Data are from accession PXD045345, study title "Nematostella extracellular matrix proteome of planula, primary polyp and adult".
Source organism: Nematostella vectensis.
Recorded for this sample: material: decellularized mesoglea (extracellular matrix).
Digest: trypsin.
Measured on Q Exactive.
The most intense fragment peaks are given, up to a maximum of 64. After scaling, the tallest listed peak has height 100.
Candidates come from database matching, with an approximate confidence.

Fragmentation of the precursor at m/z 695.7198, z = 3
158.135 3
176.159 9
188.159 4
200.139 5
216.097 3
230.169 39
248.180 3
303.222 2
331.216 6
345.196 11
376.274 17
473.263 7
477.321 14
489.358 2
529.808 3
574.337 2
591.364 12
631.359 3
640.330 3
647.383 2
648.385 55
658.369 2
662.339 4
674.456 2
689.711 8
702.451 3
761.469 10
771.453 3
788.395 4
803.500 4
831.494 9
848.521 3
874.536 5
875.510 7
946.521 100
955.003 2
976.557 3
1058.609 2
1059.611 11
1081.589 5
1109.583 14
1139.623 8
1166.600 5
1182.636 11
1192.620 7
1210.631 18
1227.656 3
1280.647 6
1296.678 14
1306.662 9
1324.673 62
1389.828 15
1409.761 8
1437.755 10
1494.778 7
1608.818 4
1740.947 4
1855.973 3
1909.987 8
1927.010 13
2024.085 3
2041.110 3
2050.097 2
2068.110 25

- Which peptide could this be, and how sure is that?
  1) (tmt)-DK(tmt)EDYTNIGNTK(tmt) (firm, 99%)

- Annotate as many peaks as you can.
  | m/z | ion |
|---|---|
| 946.521 | b4 |
| 1324.673 | b7 |
| 648.385 | y4 |
| 230.169 | cleaved tag |
| 1210.631 | b6 |
| 376.274 | y1 |
| 1109.583 | b5 |
| 1296.678 | a7 |
| 477.321 | y2 |
| 591.364 | y3 |
| 1182.636 | a6 |
| 345.196 | b1 |
| 1437.755 | b8 |
| 761.469 | y5 |
| 1306.662 | b7-H2O |
| 831.494 | b3 |
| 1409.761 | a8 |
| 689.711 | parent-H2O³⁺ |
| 1139.623 | y8 |
| 1494.778 | b9 |
| 875.510 | y6 |
| 1192.620 | b6-H2O |
| 1081.589 | a5 |
| 1740.947 | y11 |
| 1608.818 | b10 |
| 803.500 | a3 |
| 976.557 | y7 |
| 631.359 | y4-NH3 |
| 216.097 | internal-TN |
| 702.451 | b2 |
| 674.456 | a2 |
| 574.337 | y3-NH3 |

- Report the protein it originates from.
  Uncharacterized protein (NEMVEDRAFT_v1g241555, A7RYG2), residues 704 to 715.

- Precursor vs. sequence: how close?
  The expected m/z is 695.7192, making the error +0.8 ppm.